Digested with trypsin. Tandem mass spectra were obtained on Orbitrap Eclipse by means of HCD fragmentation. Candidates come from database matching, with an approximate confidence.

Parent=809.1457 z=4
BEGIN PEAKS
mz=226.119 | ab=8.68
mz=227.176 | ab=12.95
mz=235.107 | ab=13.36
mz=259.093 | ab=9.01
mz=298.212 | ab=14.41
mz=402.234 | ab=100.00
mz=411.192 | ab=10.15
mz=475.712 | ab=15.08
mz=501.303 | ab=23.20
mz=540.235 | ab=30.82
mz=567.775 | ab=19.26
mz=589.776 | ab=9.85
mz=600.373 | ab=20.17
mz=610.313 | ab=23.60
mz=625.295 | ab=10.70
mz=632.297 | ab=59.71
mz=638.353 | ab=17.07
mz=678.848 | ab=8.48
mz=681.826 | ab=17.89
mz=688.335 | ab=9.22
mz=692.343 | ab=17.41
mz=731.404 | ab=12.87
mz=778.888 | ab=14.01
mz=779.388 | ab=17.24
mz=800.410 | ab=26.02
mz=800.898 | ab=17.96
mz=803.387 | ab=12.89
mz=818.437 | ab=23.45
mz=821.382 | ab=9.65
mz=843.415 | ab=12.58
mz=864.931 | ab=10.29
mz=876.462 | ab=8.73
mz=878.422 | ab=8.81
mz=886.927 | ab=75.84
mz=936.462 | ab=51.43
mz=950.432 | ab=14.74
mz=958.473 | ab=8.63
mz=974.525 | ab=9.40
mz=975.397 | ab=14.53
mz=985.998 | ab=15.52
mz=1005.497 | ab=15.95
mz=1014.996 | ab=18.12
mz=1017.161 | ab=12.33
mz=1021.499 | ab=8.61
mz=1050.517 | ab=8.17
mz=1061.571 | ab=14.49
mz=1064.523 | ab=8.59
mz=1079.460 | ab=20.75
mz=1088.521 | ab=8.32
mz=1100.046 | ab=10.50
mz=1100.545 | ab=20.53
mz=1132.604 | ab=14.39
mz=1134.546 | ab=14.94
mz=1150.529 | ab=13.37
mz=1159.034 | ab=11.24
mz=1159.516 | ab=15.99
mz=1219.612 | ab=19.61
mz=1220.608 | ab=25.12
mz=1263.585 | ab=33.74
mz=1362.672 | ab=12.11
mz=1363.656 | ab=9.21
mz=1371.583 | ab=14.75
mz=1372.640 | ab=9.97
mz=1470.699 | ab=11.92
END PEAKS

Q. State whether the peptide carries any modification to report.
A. Negative.

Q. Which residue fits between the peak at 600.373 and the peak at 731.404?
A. Difference 131.031, in line with methionine (M) (residue mass 131.040).

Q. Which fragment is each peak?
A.
int. PQ: 226.119
int. EE: 259.093
y4: 402.234
y5: 501.303
b10 2+: 567.775
y6: 600.373
b11 2+: 632.297
y14 2+: 678.848
b12 2+: 681.826
y7: 731.404
y16 2+: 778.888
y16 2+ M+1: 779.388
y8: 818.437
y17 2+: 843.415
b8: 876.462
y18-NH3 2+: 878.422
y18 2+: 886.927
y19 2+: 936.462
y10: 974.525
y20 2+: 985.998
b9: 1005.497
y29 3+: 1017.161
y21 2+: 1050.517
y11: 1061.571
y12: 1132.604
b10: 1134.546
b22-NH3 2+: 1150.529
b22 2+: 1159.034
b11: 1263.585
b12: 1362.672

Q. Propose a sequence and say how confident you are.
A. IAPQHESLEEEVVSEAESHASGVSMVVPSAK 99%

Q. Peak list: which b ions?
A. b8, b9, b10, b11, b12 and b22.

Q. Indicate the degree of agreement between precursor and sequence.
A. The calculated m/z comes out at 809.1462, for an error of -0.6 ppm.

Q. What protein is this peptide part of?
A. Deoxynucleotidyltransferase terminal-interacting protein 2 (Dnttip2, G3IG95), residues 124 to 154.

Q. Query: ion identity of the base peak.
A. m/z 402.234 is y4: the last 4 residues (PSAK), charge 1+.